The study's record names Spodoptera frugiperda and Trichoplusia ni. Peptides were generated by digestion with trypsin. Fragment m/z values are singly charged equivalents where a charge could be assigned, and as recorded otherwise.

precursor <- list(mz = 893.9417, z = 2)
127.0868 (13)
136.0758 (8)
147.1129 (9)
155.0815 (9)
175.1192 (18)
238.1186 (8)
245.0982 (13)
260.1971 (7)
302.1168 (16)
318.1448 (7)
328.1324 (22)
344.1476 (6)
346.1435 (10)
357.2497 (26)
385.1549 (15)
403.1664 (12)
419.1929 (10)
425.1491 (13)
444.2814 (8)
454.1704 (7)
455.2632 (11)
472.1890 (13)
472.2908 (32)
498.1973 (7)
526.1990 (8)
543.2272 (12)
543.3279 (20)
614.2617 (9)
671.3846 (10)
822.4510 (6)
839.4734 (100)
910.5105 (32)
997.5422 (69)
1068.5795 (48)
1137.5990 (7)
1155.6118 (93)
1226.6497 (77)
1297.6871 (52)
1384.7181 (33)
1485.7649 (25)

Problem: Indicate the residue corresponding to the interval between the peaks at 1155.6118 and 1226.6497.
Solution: Gap of 71.0379 observed, consistent with residue mass 71.0371 for alanine (A).

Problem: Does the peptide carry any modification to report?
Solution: Yes, this peptide carries oxidation on M3.

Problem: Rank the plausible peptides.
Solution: GPM(ox)TSAASASAPAGAAPSLR [almost certain, 99%]

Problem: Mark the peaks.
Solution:
127.0868  a2
155.0815  b2
175.1192  y1
238.1186  b3-CH4SO
302.1168  b3
328.1324  internal PM(ox)T-H2O
346.1435  internal PM(ox)T
385.1549  b4-H2O
403.1664  b4
455.2632  y4-NH3
472.1890  b5-H2O
472.2908  y4
543.2272  b6-H2O
543.3279  y5
614.2617  b7-H2O
671.3846  y7
822.4510  y9-NH3
839.4734  y9
910.5105  y10
997.5422  y11
1068.5795  y12
1137.5990  y13-H2O
1155.6118  y13
1226.6497  y14
1297.6871  y15
1384.7181  y16
1485.7649  y17

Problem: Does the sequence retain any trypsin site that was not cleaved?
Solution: The peptide contains none.

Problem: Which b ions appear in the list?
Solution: b2, b3 and b4.